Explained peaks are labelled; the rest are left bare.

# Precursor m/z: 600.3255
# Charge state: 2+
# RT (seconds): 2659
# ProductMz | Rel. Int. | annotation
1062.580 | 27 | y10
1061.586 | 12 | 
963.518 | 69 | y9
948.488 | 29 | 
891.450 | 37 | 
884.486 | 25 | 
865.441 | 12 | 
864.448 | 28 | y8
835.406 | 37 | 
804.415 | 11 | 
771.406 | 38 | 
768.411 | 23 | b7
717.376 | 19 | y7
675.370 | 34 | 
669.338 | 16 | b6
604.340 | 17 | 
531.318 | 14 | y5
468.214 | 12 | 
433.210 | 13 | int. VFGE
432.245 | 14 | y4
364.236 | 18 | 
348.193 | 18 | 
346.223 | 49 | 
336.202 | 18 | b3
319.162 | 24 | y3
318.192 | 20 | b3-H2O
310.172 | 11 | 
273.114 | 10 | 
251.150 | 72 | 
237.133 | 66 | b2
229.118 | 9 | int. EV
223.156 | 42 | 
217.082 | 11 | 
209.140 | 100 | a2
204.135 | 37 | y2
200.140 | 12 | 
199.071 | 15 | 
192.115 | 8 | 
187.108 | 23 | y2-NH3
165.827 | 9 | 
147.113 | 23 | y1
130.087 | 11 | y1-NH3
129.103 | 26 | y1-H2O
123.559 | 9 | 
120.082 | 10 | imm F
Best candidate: HVVFGEVIN(deam)GK [0.99]
Mods: deamidation on N9 | Formula: C55H86N14O16 | Calculated monoisotopic mass: 1198.6346 Da | Share of listed intensity explained: 52% | Bonds covered: 9 of 10 | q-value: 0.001 | From protein: Peptidyl-prolyl cis-trans isomerase D (cpr6, Q2U0E0) | Residues: 135-145 | Organism: Aspergillus oryzae | Measured neutral mass: 1198.636 Da | Order not shown by the fragments: G5-E6

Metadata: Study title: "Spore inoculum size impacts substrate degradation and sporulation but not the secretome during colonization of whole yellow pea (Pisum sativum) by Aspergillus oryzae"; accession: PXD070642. Species in the dataset: Lathyrus oleraceus and Aspergillus oryzae RIB40. Recorded for this sample: material: aqueous extract of colonized pea; time: 7 days; medium: whole yellow pea (solid-state fermentation). Cleaved with trypsin. Instrument used: Orbitrap Exploris 480.